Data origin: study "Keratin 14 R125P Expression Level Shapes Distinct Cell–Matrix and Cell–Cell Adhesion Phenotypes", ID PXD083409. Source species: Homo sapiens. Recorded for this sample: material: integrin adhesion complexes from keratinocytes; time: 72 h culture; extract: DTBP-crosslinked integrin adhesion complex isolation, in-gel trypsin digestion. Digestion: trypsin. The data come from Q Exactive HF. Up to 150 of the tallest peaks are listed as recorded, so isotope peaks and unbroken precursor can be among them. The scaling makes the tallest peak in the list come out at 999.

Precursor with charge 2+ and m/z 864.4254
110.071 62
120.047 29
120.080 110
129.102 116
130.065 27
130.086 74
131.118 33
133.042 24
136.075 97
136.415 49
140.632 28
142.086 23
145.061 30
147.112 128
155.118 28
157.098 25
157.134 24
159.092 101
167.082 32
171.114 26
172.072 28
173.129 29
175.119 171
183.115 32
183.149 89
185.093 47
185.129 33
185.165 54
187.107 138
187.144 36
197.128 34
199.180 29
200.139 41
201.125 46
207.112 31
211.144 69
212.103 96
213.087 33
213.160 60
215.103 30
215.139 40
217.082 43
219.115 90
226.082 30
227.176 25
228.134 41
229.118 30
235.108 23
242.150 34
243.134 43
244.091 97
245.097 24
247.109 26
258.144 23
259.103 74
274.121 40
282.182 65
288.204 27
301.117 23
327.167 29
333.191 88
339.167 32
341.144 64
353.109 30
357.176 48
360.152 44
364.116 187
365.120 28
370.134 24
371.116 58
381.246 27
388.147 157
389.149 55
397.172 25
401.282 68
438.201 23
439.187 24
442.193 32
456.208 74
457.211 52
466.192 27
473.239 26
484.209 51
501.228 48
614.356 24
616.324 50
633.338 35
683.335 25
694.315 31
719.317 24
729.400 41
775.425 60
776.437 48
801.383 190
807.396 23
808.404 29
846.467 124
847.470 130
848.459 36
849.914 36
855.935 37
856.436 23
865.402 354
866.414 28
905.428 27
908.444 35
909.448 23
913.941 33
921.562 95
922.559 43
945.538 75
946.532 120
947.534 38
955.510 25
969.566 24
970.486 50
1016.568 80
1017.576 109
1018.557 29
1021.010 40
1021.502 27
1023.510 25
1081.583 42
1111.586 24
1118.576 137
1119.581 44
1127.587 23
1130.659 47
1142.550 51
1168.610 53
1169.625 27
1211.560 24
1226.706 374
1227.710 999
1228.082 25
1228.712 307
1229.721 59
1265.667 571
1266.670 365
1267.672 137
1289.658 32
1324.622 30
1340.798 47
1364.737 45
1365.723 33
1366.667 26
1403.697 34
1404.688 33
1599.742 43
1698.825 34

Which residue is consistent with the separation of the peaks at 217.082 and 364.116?
The two peaks differ by 147.034; this matches methionine (M) with oxidation, residue mass 147.035.

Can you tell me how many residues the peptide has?
It has 14 residues.

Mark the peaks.
175.119 is y1, 288.204 is y2, 401.282 is y3, 921.562 is y7, 1081.583 is y8, 1168.610 is y9, 1265.667 is y10, 633.338 is y10 2+, 1364.737 is y11, 217.082 is b2, 364.116 is b3, 120.080 is imm. F, 133.042 is imm. C(cam), 136.075 is imm. Y, 365.120 is b3 M+1, 922.559 is y7 M+1, 1266.670 is y10 M+1, 1267.672 is y10 M+2

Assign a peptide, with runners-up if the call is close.
#1 SEM[Oxidation]VPSC[Carbamidomethyl]PFIYIIR | very likely